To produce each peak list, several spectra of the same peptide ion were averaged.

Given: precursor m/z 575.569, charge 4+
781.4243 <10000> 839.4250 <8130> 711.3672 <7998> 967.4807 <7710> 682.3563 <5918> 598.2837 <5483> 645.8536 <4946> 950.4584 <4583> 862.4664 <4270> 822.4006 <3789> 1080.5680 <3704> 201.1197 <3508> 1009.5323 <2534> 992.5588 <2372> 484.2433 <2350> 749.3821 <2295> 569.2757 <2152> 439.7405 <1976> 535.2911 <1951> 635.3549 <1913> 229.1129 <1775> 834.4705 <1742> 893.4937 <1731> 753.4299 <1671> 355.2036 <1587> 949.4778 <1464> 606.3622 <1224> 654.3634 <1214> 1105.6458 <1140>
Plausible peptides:
1) DLVLGHGGLFPLLQQLNEHAK (high, 99%)
Monoisotopic mass: 2298.2485 Da | Bonds covered: 11 of 20 | Stretches of unproven order: D1-L2, V3-G8, P11-L12, H19-K21
Assignments:
- y3, 355.2036
- y4, 484.2433
- y5, 598.2837
- y6, 711.3672
- y7, 839.4250
- y8, 967.4807
- y9, 1080.5680
- y11^2, 645.8536
- b2, 229.1129
- b8, 749.3821
- b9, 862.4664
- b10, 1009.5323
- y7-NH3, 822.4006
- y8-H2O, 949.4778
- y8-NH3, 950.4584
- a2, 201.1197
- a9, 834.4705

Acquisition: The specimen is from Zea mays. Fragmentation mode: CID.